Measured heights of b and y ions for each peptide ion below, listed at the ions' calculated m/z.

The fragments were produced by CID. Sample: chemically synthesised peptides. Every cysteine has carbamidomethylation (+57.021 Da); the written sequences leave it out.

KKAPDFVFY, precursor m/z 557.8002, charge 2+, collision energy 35
1. 182.081	206 y(1)
2. 213.147	3 b(4)^2
3. 257.197	8 b(2)
4. 328.234	37 b(3)
5. 329.150	273 y(2)
6. 344.195	6 b(6)^2
7. 393.729	29 b(7)^2
8. 425.287	6 b(4)
9. 428.218	13 y(3)
10. 467.263	999 b(8)^2
11. 540.314	58 b(5)
12. 575.286	10 y(4)
13. 687.382	43 b(6)
14. 690.313	2 y(5)
15. 786.451	348 b(7)
16. 787.366	157 y(6)
17. 858.403	27 y(7)
18. 933.519	297 b(8)
19. 986.498	20 y(8)

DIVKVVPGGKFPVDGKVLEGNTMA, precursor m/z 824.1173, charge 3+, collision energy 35
1. 229.118	1 b(2)
2. 278.179	5 b(5)^2
3. 322.143	17 y(3)
4. 328.187	130 b(3)
5. 376.239	10 b(7)^2
6. 433.261	18 b(9)^2
7. 436.186	18 y(4)
8. 456.282	96 b(4)
9. 481.752	24 y(9)^2
10. 493.208	42 y(5)
11. 497.308	68 b(10)^2
12. 510.263	41 y(10)^2
13. 555.350	339 b(5)
14. 567.777	33 y(11)^2
15. 570.842	289 b(11)^2
16. 617.311	18 y(12)^2
17. 619.369	33 b(12)^2
18. 622.250	122 y(6)
19. 654.419	755 b(6)
20. 665.837	158 y(13)^2
21. 668.903	135 b(13)^2
22. 726.417	698 b(14)^2
23. 735.334	261 y(7)
24. 739.371	470 y(14)^2
25. 751.471	210 b(7)
26. 754.927	74 b(15)^2
27. 803.419	176 y(15)^2
28. 808.493	129 b(8)
29. 831.930	25 y(16)^2
30. 834.403	53 y(8)
31. 860.440	91 y(17)^2
32. 865.514	138 b(9)
33. 868.509	215 b(17)^2
34. 908.967	999 y(18)^2
35. 925.051	373 b(18)^2
36. 958.501	562 y(19)^2
37. 962.498	67 y(9)
38. 989.572	440 b(19)^2
39. 993.609	344 b(10)
40. 1008.035	489 y(20)^2
41. 1018.083	91 b(20)^2
42. 1019.519	511 y(10)
43. 1072.083	110 y(21)^2
44. 1075.104	122 b(21)^2
45. 1121.617	157 y(22)^2
46. 1125.628	267 b(22)^2
47. 1134.546	290 y(11)
48. 1140.678	163 b(11)
49. 1233.614	49 y(12)
50. 1237.730	10 b(12)
51. 1330.667	439 y(13)
52. 1336.799	6 b(13)
53. 1451.826	23 b(14)
54. 1477.736	54 y(14)
55. 1508.847	4 b(15)
56. 1816.926	1 y(18)

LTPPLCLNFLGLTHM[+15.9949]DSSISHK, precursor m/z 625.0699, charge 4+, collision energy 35
1. 191.111	2 y(5)^3
2. 215.139	277 b(2)
3. 258.464	9 y(7)^3
4. 284.172	16 y(2)
5. 286.164	5 y(5)^2
6. 312.192	4 b(3)
7. 329.680	33 y(6)^2
8. 353.163	6 y(9)^3
9. 371.204	13 y(3)
10. 386.845	5 y(10)^3
11. 387.193	1 y(7)^2
12. 409.245	9 b(4)
13. 424.540	13 y(11)^3
14. 443.547	37 y(12)^3
15. 460.711	18 y(8)^2
16. 481.242	65 y(13)^3
17. 484.288	19 y(4)
18. 522.329	16 b(5)
19. 529.240	109 y(9)^2
20. 530.264	94 y(14)^3
21. 568.279	70 y(15)^3
22. 579.764	150 y(10)^2
23. 605.973	64 y(16)^3
24. 636.306	34 y(11)^2
25. 658.352	18 y(6)
26. 659.317	27 y(17)^3
27. 664.817	999 y(12)^2
28. 682.359	42 b(6)
29. 697.012	17 y(18)^3
30. 721.359	337 y(13)^2
31. 729.363	194 y(19)^3
32. 761.714	284 y(20)^3
33. 773.379	47 y(7)
34. 784.389	30 b(21)^3
35. 789.429	11 b(14)^2
36. 795.396	220 y(21)^3
37. 795.443	220 b(7)
38. 851.914	57 y(15)^2
39. 862.947	9 b(15)^2
40. 908.457	40 y(16)^2
41. 909.486	25 b(8)
42. 920.414	14 y(8)
43. 920.460	14 b(16)^2
44. 963.976	6 b(17)^2
45. 988.472	8 y(17)^2
46. 1007.492	62 b(18)^2
47. 1045.014	1 y(18)^2
48. 1056.555	33 b(9)
49. 1057.473	23 y(9)
50. 1064.034	3 b(19)^2
51. 1093.540	1 y(19)^2
52. 1169.639	1 b(10)
53. 1192.590	4 y(21)^2
54. 1226.660	4 b(11)

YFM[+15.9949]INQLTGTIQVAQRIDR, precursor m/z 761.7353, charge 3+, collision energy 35
1. 280.169	1 y(4)^2
2. 290.146	3 y(2)
3. 311.139	46 b(2)
4. 344.198	3 y(5)^2
5. 379.717	8 y(6)^2
6. 403.230	2 y(3)
7. 429.251	11 y(7)^2
8. 458.174	161 b(3)
9. 493.281	13 y(8)^2
10. 549.823	12 y(9)^2
11. 571.258	50 b(4)
12. 600.346	16 y(10)^2
13. 628.857	133 y(11)^2
14. 679.381	257 y(12)^2
15. 685.301	34 b(5)
16. 687.390	12 y(5)
17. 735.923	298 y(13)^2
18. 758.427	1 y(6)
19. 799.952	212 y(14)^2
20. 813.360	35 b(6)
21. 856.974	931 y(15)^2
22. 857.495	931 y(7)
23. 913.516	920 y(16)^2
24. 926.444	20 b(7)
25. 940.988	10 b(16)^2
26. 985.554	6 y(8)
27. 987.033	999 y(17)^2
28. 997.530	6 b(17)^2
29. 1027.492	18 b(8)
30. 1055.043	26 b(18)^2
31. 1060.568	41 y(18)^2
32. 1084.513	9 b(9)
33. 1185.561	3 b(10)
34. 1199.686	2 y(10)
35. 1256.707	1 y(11)
36. 1298.645	1 b(11)
37. 1426.703	2 b(12)
38. 1470.839	1 y(13)
39. 1525.772	1 b(13)
40. 1596.809	1 b(14)
41. 1598.897	1 y(14)
42. 1712.940	1 y(15)

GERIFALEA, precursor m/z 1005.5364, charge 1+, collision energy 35
1. 332.182	29 y(3)
2. 343.172	78 b(3)
3. 403.219	6 y(4)
4. 456.257	55 b(4)
5. 550.287	5 y(5)
6. 603.325	34 b(5)
7. 674.362	93 b(6)
8. 787.446	228 b(7)
9. 819.472	684 y(7)
10. 916.489	999 b(8)
11. 948.515	7 y(8)

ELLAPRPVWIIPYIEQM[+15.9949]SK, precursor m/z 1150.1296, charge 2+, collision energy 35
1. 356.218	1 b(3)
2. 381.180	19 y(3)
3. 427.255	5 b(4)
4. 509.239	52 y(4)
5. 524.308	5 b(5)
6. 619.328	8 y(10)^2
7. 638.281	93 y(5)
8. 680.409	46 b(6)
9. 693.419	3 b(12)^2
10. 712.368	12 y(11)^2
11. 751.365	50 y(6)
12. 777.462	31 b(7)
13. 810.429	6 y(13)^2
14. 831.492	15 b(14)^2
15. 876.530	66 b(8)
16. 888.479	11 y(14)^2
17. 914.429	30 y(7)
18. 937.006	59 y(15)^2
19. 960.043	25 b(16)^2
20. 972.524	143 y(16)^2
21. 1011.482	693 y(8)
22. 1029.066	105 y(17)^2
23. 1033.561	49 b(17)^2
24. 1062.609	58 b(9)
25. 1085.608	180 y(18)^2
26. 1124.566	115 y(9)
27. 1175.693	143 b(10)
28. 1237.650	36 y(10)
29. 1288.778	999 b(11)
30. 1385.830	17 b(12)
31. 1423.729	46 y(11)
32. 1522.797	3 y(12)
33. 1548.894	88 b(13)
34. 1619.850	44 y(13)
35. 1661.978	171 b(14)
36. 1791.020	146 b(15)
37. 1873.004	19 y(15)
38. 1919.079	47 b(16)

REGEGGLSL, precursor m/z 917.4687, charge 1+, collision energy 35
1. 286.151	165 b(2)
2. 332.218	2 y(3)
3. 343.172	97 b(3)
4. 389.239	11 y(4)
5. 446.261	13 y(5)
6. 472.215	999 b(4)
7. 529.237	89 b(5)
8. 575.304	5 y(6)
9. 586.258	106 b(6)
10. 632.325	25 y(7)
11. 699.342	226 b(7)
12. 761.368	72 y(8)
13. 786.374	601 b(8)

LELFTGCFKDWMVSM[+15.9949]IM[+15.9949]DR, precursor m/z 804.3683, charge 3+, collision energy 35
1. 243.134	49 b(2)
2. 290.146	28 y(2)
3. 349.154	15 y(5)^2
4. 356.218	51 b(3)
5. 392.670	32 y(6)^2
6. 437.181	105 y(3)
7. 442.204	125 y(7)^2
8. 503.286	52 b(4)
9. 507.724	53 y(8)^2
10. 550.265	250 y(4)
11. 600.764	61 y(9)^2
12. 604.334	57 b(5)
13. 606.292	34 b(10)^2
14. 658.278	50 y(10)^2
15. 661.356	43 b(6)
16. 697.301	216 y(5)
17. 699.332	158 b(11)^2
18. 722.325	50 y(11)^2
19. 764.852	407 b(12)^2
20. 784.333	999 y(6)
21. 795.859	147 y(12)^2
22. 814.386	129 b(13)^2
23. 821.386	44 b(7)
24. 857.902	119 b(14)^2
25. 875.875	69 y(13)^2
26. 883.401	559 y(7)
27. 904.385	448 y(14)^2
28. 931.420	173 b(15)^2
29. 954.909	476 y(15)^2
30. 968.455	83 b(8)
31. 987.962	131 b(16)^2
32. 1014.442	190 y(8)
33. 1028.443	481 y(16)^2
34. 1061.479	182 b(17)^2
35. 1084.985	804 y(17)^2
36. 1096.550	45 b(9)
37. 1118.993	79 b(18)^2
38. 1149.507	57 y(18)^2
39. 1200.521	21 y(9)
40. 1211.577	44 b(10)
41. 1315.548	24 y(10)
42. 1397.656	52 b(11)
43. 1443.643	4 y(11)
44. 1528.696	70 b(12)
45. 1590.711	1 y(12)
46. 1627.765	40 b(13)
47. 1861.832	1 b(15)

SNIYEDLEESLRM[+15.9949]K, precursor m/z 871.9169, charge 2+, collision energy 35
1. 294.148	68 y(2)
2. 315.166	257 b(3)
3. 450.249	274 y(3)
4. 478.230	145 b(4)
5. 511.271	48 y(8)^2
6. 563.333	198 y(4)
7. 607.272	200 b(5)
8. 633.306	245 y(10)^2
9. 650.365	906 y(5)
10. 722.299	295 b(6)
11. 725.346	208 b(12)^2
12. 771.379	507 y(12)^2
13. 779.408	799 y(6)
14. 798.864	99 b(13)^2
15. 828.401	133 y(13)^2
16. 835.383	348 b(7)
17. 908.451	533 y(7)
18. 964.426	290 b(8)
19. 1021.535	999 y(8)
20. 1093.468	251 b(9)
21. 1136.562	712 y(9)
22. 1180.500	63 b(10)
23. 1265.604	471 y(10)
24. 1293.584	21 b(11)
25. 1428.667	419 y(11)
26. 1449.686	519 b(12)
27. 1541.752	32 y(12)
28. 1596.721	79 b(13)

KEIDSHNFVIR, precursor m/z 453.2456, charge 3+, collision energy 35
1. 175.119	50 y(1)
2. 186.118	1 b(3)^2
3. 194.139	1 y(3)^2
4. 258.145	8 b(2)
5. 287.148	5 b(5)^2
6. 288.203	49 y(2)
7. 324.695	20 y(5)^2
8. 355.677	70 b(6)^2
9. 371.229	18 b(3)
10. 387.271	118 y(3)
11. 393.224	36 y(6)^2
12. 412.698	134 b(7)^2
13. 436.741	999 y(7)^2
14. 486.233	300 b(8)^2
15. 486.256	300 b(4)
16. 494.254	62 y(8)^2
17. 534.340	178 y(4)
18. 550.796	213 y(9)^2
19. 573.288	13 b(5)
20. 592.309	19 b(10)^2
21. 615.317	440 y(10)^2
22. 648.383	227 y(5)
23. 710.347	24 b(6)
24. 785.442	5 y(6)
25. 824.390	1 b(7)
26. 872.474	5 y(7)
27. 987.501	7 y(8)
28. 1070.526	2 b(9)

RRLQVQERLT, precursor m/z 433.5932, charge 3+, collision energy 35
1. 157.108	101 b(2)^2
2. 195.129	17 y(3)^2
3. 213.650	48 b(3)^2
4. 233.150	55 y(2)
5. 259.650	1 y(4)^2
6. 277.680	143 b(4)^2
7. 313.210	249 b(2)
8. 323.680	37 y(5)^2
9. 327.214	172 b(5)^2
10. 373.214	31 y(6)^2
11. 389.251	314 y(3)
12. 391.243	448 b(6)^2
13. 426.294	180 b(3)
14. 455.764	999 b(7)^2
15. 493.785	21 y(8)^2
16. 518.293	524 y(4)
17. 533.815	65 b(8)^2
18. 554.352	25 b(4)
19. 571.836	42 y(9)^2
20. 590.357	201 b(9)^2
21. 646.352	548 y(5)
22. 653.421	12 b(5)
23. 745.420	166 y(6)
24. 781.479	6 b(6)
25. 873.479	27 y(7)
26. 910.522	7 b(7)
27. 986.563	45 y(8)
28. 1066.623	1 b(8)

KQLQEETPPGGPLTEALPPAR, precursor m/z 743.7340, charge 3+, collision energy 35
1. 220.634	3 y(4)^2
2. 246.156	4 y(2)
3. 257.161	2 b(2)
4. 277.176	2 y(5)^2
5. 314.177	2 b(5)^2
6. 343.209	15 y(3)
7. 370.245	10 b(3)
8. 377.216	5 y(7)^2
9. 427.740	8 y(8)^2
10. 429.222	8 b(7)^2
11. 440.262	814 y(4)
12. 477.748	3 b(8)^2
13. 484.282	3 y(9)^2
14. 498.303	16 b(4)
15. 526.275	7 b(9)^2
16. 532.809	59 y(10)^2
17. 553.346	125 y(5)
18. 561.319	11 y(11)^2
19. 583.296	23 b(11)^2
20. 624.383	127 y(6)
21. 627.346	19 b(5)
22. 631.822	17 b(12)^2
23. 638.356	36 y(13)^2
24. 686.883	432 y(14)^2
25. 688.364	138 b(13)^2
26. 737.407	2 y(15)^2
27. 753.425	101 y(7)
28. 756.389	34 b(6)
29. 801.928	11 y(16)^2
30. 803.410	108 b(15)^2
31. 838.928	320 b(16)^2
32. 854.473	85 y(8)
33. 857.436	249 b(7)
34. 866.449	17 y(17)^2
35. 895.470	999 b(17)^2
36. 930.479	21 y(18)^2
37. 943.997	21 b(18)^2
38. 954.489	19 b(8)
39. 967.557	7 y(9)
40. 987.021	21 y(19)^2
41. 992.523	7 b(19)^2
42. 1028.042	28 b(20)^2
43. 1051.050	32 y(20)^2
44. 1051.542	26 b(9)
45. 1064.610	23 y(10)
46. 1108.563	10 b(10)
47. 1121.631	8 y(11)
48. 1165.585	40 b(11)
49. 1178.653	5 y(12)
50. 1262.638	1 b(12)
51. 1275.706	14 y(13)
52. 1372.758	2 y(14)
53. 1375.722	4 b(13)
54. 1473.806	1 y(15)
55. 1476.769	1 b(14)
56. 1789.933	1 b(17)

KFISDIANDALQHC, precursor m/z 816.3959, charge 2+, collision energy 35
1. 276.171	47 b(2)
2. 316.107	386 y(2)
3. 388.221	4 b(7)^2
4. 389.255	120 b(3)
5. 429.182	20 y(7)^2
6. 444.166	93 y(3)
7. 445.243	41 b(8)^2
8. 476.287	62 b(4)
9. 502.756	71 b(9)^2
10. 521.243	9 y(9)^2
11. 538.275	23 b(10)^2
12. 557.250	235 y(4)
13. 578.756	8 y(10)^2
14. 591.314	441 b(5)
15. 594.817	17 b(11)^2
16. 622.272	15 y(11)^2
17. 628.287	585 y(5)
18. 704.398	445 b(6)
19. 727.375	902 b(13)^2
20. 743.314	316 y(6)
21. 752.348	120 y(13)^2
22. 775.435	289 b(7)
23. 857.357	509 y(7)
24. 889.478	138 b(8)
25. 928.394	999 y(8)
26. 1004.505	534 b(9)
27. 1041.478	638 y(9)
28. 1075.542	191 b(10)
29. 1156.505	270 y(10)
30. 1188.626	338 b(11)
31. 1243.537	651 y(11)
32. 1316.684	670 b(12)
33. 1356.621	315 y(12)
34. 1453.743	62 b(13)
35. 1503.690	172 y(13)